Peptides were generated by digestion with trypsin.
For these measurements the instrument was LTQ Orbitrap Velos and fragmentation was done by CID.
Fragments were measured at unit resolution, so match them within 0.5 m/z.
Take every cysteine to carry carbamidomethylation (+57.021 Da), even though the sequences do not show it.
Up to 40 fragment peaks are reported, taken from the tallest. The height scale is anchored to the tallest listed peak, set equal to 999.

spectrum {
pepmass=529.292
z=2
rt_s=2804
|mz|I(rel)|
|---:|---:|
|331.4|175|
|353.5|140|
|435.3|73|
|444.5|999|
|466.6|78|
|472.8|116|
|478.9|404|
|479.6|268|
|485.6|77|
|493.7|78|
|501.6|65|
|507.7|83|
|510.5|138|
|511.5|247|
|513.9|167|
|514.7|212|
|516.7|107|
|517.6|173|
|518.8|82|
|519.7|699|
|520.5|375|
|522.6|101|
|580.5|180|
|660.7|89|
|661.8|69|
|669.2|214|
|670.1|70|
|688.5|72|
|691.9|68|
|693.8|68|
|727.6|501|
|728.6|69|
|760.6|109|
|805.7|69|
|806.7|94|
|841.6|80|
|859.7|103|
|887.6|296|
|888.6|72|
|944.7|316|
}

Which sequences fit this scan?
  LGCFNLTVK(+6) (0.99)

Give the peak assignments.
  331.4 b3
  353.5 y3
  435.3 y7-H2O++
  444.5 y7++
  466.6 y4
  472.8 y8++
  580.5 y5
  688.5 b6-NH3
  727.6 y6
  728.6 y6 13C
  806.7 b7
  887.6 y7 or b8-H2O
  944.7 y8

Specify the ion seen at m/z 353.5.
Peak at m/z 353.5, assigned y3: the last 3 residues (TVK), charge 1+.

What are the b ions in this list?
b3 and b7.

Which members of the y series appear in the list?
y3, y4, y5, y6, y7 and y8.

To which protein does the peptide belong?
Histone deacetylase 2 (HDAC2, Q92769), residues 272 to 280.